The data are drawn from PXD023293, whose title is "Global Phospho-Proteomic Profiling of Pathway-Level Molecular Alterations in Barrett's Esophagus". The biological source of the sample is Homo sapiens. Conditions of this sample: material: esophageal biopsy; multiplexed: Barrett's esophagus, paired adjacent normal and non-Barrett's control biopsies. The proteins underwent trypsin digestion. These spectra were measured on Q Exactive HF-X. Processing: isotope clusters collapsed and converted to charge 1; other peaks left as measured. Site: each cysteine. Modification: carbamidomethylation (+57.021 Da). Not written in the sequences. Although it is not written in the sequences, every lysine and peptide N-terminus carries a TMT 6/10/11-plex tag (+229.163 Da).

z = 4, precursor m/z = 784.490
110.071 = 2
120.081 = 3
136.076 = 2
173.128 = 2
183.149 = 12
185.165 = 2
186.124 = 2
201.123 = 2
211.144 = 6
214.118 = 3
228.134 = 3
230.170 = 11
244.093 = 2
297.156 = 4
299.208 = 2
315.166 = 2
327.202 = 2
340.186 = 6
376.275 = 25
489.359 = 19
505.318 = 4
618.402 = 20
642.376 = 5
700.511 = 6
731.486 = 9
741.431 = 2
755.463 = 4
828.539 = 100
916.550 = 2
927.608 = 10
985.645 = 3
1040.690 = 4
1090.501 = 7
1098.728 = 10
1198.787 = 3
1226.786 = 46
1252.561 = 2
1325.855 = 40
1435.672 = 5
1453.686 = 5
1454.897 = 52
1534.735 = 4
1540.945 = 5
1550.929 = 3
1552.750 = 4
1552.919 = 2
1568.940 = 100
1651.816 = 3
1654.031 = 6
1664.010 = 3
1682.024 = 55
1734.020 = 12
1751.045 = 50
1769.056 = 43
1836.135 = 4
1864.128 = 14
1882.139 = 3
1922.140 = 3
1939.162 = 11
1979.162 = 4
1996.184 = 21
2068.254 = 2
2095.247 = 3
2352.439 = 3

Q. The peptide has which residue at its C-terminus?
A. Lysine, written K.

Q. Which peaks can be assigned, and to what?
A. int IS-CO = 173.128, int PL-CO = 183.149, int IS = 201.123, int PL = 211.144, int GGV = 214.118, int QV = 228.134, whole tag = 230.170, int EN = 244.093, int NIS-H2O = 297.156, int NIS = 315.166, int IGGV = 327.202, int PLE = 340.186, y1 = 376.275, y2 = 489.359, y3 = 618.402, b2 = 700.511, y4 = 731.486, y5 = 828.539, y6 = 927.608, b5 = 985.645, y7 = 1040.690, b6 = 1098.728, a7 = 1198.787, b7 = 1226.786, b8 = 1325.855, b9 = 1454.897, a10 = 1540.945, b10-H2O = 1550.929, b10 = 1568.940, a11 = 1654.031, b11-H2O = 1664.010, b11 = 1682.024, b12-H2O = 1751.045, b12 = 1769.056, b13-H2O = 1864.128, b13 = 1882.139, b14-NH3 = 1922.140, b14 = 1939.162, b15-NH3 = 1979.162, b15 = 1996.184, b16 = 2095.247

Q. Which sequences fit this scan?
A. IKPSTLQVENISIGGVLVPLELK, confident

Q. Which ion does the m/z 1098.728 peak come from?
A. At m/z 1098.728: b6, corresponding to the first 6 residues (IKPSTL), charge 1+.

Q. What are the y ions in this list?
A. y1, y2, y3, y4, y5, y6 and y7.

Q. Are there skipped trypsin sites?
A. None were missed.

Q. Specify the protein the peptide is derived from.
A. CB1 cannabinoid receptor-interacting protein 1 (CNRIP1, Q96F85), residues 52 to 74.